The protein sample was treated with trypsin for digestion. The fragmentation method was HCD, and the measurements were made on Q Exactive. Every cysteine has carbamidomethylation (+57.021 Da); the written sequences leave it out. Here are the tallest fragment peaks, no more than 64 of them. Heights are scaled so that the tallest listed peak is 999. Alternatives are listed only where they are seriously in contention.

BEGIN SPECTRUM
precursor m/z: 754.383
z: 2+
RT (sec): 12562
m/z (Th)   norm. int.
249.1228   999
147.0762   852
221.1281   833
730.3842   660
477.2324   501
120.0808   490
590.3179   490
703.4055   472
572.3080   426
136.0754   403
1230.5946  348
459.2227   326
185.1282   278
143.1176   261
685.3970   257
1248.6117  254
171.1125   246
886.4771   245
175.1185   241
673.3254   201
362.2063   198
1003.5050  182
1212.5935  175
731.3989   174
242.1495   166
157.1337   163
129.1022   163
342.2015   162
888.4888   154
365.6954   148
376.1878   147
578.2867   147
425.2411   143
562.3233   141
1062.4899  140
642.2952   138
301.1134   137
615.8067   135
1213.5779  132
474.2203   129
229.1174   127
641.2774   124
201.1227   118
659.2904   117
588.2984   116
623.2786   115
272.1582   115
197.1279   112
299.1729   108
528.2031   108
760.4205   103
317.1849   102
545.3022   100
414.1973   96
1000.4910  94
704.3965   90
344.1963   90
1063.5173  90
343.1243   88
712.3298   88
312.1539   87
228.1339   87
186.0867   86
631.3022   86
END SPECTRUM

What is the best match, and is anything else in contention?
TFIDLLGQDSTGLAG (confidence 99%)

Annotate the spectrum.
147.0762 (y2) | 317.1849 (y4) | 249.1228 (b2) | 362.2063 (b3) | 477.2324 (b4) | 590.3179 (b5) | 703.4055 (b6) | 760.4205 (b7) | 888.4888 (b8) | 1003.5050 (b9) | 1248.6117 (b12) | 242.1495 (y3-H2O) | 299.1729 (y4-H2O) | 344.1963 (b3-H2O) | 459.2227 (b4-H2O) | 572.3080 (b5-H2O) | 685.3970 (b6-H2O) | 1230.5946 (b12-H2O) | 221.1281 (a2) | 562.3233 (a5) | 143.1176 (internal-LG-CO) | 157.1337 (internal-LA-CO) | 171.1125 (internal-LG) | 185.1282 (internal-LA) | 186.0867 (internal-GQ) | 201.1227 (internal-ID-CO) | 229.1174 (internal-ID) | 272.1582 (internal-TGL) | 301.1134 (internal-GQD) | 342.2015 (internal-IDL) | 376.1878 (internal-FID) | 414.1973 (internal-LGQD) | 120.0808 (imm(F))

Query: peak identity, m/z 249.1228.
That's b2 at m/z 249.1228, in other words the first 2 residues (TF), charge 1+.

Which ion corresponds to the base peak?
Ion: b2. m/z: 249.1228. Corresponds to the first 2 residues (TF), charge 1+.

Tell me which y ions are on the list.
y2 and y4.